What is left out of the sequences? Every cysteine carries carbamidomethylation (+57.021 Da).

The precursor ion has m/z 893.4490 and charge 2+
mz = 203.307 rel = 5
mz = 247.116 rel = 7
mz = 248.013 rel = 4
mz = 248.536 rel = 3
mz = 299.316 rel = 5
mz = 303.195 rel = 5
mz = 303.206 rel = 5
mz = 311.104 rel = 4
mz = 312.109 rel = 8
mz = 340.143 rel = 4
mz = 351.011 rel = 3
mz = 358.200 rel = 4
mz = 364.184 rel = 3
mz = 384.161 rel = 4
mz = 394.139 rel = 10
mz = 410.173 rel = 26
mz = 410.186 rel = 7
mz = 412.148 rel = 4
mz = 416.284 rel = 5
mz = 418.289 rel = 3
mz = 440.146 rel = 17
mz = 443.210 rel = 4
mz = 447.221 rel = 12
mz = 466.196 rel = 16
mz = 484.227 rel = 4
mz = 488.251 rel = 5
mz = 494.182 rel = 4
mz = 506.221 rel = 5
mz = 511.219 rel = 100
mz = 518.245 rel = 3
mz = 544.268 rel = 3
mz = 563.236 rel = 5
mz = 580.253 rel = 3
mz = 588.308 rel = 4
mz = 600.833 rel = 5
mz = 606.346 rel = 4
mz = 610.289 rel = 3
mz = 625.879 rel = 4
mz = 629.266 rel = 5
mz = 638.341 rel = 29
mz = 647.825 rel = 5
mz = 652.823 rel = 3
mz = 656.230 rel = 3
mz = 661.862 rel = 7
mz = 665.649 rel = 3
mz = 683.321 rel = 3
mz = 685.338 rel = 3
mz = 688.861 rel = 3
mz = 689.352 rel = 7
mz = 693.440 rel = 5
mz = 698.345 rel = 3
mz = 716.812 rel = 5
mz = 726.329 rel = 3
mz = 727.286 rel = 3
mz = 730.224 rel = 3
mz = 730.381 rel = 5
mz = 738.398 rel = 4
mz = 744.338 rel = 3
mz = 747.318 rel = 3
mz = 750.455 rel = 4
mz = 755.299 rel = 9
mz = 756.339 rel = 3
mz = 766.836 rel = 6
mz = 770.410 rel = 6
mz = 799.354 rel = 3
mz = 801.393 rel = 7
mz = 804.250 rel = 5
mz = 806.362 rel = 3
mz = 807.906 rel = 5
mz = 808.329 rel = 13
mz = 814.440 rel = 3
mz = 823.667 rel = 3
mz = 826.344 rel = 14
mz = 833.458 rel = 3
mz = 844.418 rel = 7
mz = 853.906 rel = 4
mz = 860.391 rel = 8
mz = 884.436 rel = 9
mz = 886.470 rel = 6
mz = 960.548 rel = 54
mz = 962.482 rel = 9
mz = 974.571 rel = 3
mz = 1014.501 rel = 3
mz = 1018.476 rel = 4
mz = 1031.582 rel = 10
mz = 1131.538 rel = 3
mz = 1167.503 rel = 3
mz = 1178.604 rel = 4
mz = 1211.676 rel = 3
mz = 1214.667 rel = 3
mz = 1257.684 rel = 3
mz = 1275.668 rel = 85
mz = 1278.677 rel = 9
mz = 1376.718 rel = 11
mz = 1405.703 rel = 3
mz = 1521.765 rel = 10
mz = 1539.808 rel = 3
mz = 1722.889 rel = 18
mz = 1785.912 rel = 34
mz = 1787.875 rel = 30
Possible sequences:
1) VM(ox)YTPM(ox)APGNYLIGVK 99%
Mass error: -0.4 ppm | Matched intensity: 49% | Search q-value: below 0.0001 | Protein: Filamin B (FLNB, E1BKX7) | Order not shown by the fragments: V1-Y3, P8-L12, G14-K16
Assigned peaks: 303.206 -> y3, 416.284 -> y4, 960.548 -> y9, 1031.582 -> y10, 1178.604 -> y11, 1275.668 -> y12, 638.341 -> y12++, 1376.718 -> y13, 688.861 -> y13++, 410.173 -> b3, 511.219 -> b4, 755.299 -> b6, 826.344 -> b7, 1211.676 -> y12-CH4SO, 1521.765 -> y14-H2O, 447.221 -> b4-CH4SO, 808.329 -> b7-H2O, 884.436 -> precursor-H2O++, 311.104 -> internal M(ox)Y, 394.139 -> internal M(ox)YT-H2O, 412.148 -> internal M(ox)YT

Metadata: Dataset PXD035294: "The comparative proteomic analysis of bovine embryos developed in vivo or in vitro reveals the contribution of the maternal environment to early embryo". Biological source: Bos taurus. The sample was digested using trypsin. Measurements were performed with timsTOF as the instrument.